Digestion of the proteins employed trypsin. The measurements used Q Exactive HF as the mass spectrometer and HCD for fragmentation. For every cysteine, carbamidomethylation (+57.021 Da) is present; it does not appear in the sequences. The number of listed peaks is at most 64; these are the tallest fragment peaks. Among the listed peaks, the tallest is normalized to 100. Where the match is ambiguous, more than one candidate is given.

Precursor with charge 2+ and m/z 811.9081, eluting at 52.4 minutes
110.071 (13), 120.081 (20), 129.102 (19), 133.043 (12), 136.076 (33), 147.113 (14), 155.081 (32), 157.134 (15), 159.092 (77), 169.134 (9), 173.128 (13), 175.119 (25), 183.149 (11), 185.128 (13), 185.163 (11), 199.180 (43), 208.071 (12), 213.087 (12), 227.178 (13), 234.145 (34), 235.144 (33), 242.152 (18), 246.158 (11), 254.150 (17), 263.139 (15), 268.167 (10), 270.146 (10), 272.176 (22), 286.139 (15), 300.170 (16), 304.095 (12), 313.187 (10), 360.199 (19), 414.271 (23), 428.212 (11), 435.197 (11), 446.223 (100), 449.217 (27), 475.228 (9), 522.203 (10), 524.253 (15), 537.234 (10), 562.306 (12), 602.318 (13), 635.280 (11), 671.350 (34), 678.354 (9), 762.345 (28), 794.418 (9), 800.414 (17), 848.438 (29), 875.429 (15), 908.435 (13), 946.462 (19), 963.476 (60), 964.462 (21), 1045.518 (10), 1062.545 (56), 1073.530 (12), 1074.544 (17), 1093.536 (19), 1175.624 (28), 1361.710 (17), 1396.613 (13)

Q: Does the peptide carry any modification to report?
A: No.

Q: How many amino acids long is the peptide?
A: Number of residues: 15.

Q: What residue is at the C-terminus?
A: Lysine, symbol K.

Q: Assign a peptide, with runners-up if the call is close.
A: ILDGMFAICGVPDSK
Probability correct: 90%
Also possible: none found

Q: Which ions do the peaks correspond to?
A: {"120.081": "immonium F", "129.102": "y1-H2O", "133.043": "immonium C(cam)", "147.113": "y1", "199.180": "a2", "227.178": "b2", "234.145": "y2", "254.150": "internal GVP", "286.139": "internal LDG", "304.095": "internal DGM", "428.212": "y4-H2O", "446.223": "y4", "602.318": "y6", "762.345": "y7", "875.429": "y8", "946.462": "y9", "1093.536": "y10", "1396.613": "y13"}
Apparently also in the isolation window: YVWLVYEQEGPLK, 2+, precursor 812.43. Ions: b2 263.139, y4 414.271, b3 449.217, b4 562.306, y7 800.414, y8 963.476, y9 1062.545, y10 1175.624, y11 1361.710